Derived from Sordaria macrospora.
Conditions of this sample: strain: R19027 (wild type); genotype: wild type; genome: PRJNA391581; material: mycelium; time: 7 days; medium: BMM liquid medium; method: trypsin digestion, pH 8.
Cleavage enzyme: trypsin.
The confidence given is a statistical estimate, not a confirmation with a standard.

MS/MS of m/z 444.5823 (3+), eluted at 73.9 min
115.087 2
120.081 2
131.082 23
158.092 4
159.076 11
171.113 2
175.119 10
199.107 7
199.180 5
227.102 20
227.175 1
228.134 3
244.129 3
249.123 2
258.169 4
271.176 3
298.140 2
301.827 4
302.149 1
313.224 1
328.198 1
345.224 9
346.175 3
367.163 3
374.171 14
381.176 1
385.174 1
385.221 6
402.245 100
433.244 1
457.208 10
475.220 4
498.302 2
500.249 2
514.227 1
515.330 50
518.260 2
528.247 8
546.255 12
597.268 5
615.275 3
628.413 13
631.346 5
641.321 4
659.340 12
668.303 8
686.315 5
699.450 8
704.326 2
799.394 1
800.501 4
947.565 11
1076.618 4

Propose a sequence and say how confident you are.
SAPEFTALIGGLR - near certain, 99%

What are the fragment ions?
[(175.119, "y(1)"), (345.224, "y(3)"), (402.245, "y(4)"), (515.330, "y(5)"), (258.169, "y(5)^2+"), (628.413, "y(6)"), (699.450, "y(7)"), (800.501, "y(8)"), (947.565, "y(9)"), (1076.618, "y(10)"), (159.076, "b(2)"), (385.174, "b(4)"), (704.326, "b(7)"), (158.092, "y(1)-NH3"), (271.176, "y(2)-NH3"), (328.198, "y(3)-NH3"), (385.221, "y(4)-NH3"), (498.302, "y(5)-NH3"), (367.163, "b(4)-H2O"), (514.227, "b(5)-H2O"), (615.275, "b(6)-H2O"), (686.315, "b(7)-H2O"), (799.394, "b(8)-H2O"), (131.082, "a(2)"), (228.134, "a(3)"), (171.113, "int IG"), (199.107, "int PE-CO"), (199.180, "int LI-CO"), (227.102, "int PE"), (227.175, "int LI"), (249.123, "int FT"), (298.140, "int APE"), (374.171, "int PEF"), (433.244, "int FTAL"), (475.220, "int PEFT"), (546.255, "int PEFTA"), (659.340, "int PEFTAL"), (120.081, "immonium F")]

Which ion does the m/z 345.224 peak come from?
mz=345.224; ion=y(3); description=the last 3 residues (GLR), charge 1+